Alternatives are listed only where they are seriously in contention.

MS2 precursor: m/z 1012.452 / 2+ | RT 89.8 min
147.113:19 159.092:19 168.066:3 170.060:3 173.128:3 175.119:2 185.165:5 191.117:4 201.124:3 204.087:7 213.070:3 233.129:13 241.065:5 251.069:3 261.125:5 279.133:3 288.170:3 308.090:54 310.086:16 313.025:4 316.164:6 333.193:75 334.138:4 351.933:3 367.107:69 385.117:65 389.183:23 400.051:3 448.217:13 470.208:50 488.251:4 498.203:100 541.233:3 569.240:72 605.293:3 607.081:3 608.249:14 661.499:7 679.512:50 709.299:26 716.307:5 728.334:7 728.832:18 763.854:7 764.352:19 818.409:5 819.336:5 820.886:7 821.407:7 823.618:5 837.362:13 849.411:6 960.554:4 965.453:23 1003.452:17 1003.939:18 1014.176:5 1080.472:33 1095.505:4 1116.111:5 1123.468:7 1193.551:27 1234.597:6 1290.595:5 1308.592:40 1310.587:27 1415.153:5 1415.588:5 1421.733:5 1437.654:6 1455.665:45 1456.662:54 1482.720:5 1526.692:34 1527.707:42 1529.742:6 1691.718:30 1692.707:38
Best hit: C(pyrocam)PSGLAFDIDKQTC(cam)DWK (prob. 0.75)
Peaks accounted for: 147.113 y1, 159.092 immonium W, 213.070 a2, 241.065 b2, 310.086 b3-H2O, 316.164 y2-NH3, 333.193 y2, 334.138 int AFD, 367.107 b4-H2O, 385.117 b4, 448.217 y3, 470.208 a5, 498.203 b5, 569.240 b6, 608.249 y4, 709.299 y5, 716.307 b7, 728.334 y11++, 763.854 y12++, 819.336 y6-H2O, 837.362 y6, 965.453 y7, 1003.452 precursor-H2O++, 1003.939 precursor-NH3++, 1080.472 y8, 1193.551 y9, 1290.595 y10-H2O, 1308.592 y10, 1437.654 y11-H2O, 1455.665 y11, 1456.662 y11 isotope, 1526.692 y12, 1527.707 y12 isotope, 1691.718 b15, 1692.707 b15 isotope

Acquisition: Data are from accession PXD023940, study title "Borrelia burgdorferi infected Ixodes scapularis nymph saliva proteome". Saliva collected into 2% pilocarpine-PBS; about 2 µg protein digested in-solution with trypsin in 2 M urea, reduced with TCEP, alkylated with iodoacetamide; nanoflow LC-MS/MS on a Q Exactive; spectral counting (NSAF). Conditions of this sample: organism: Ixodes scapularis; material: saliva. The digesting enzyme was trypsin. Instrument | Q Exactive.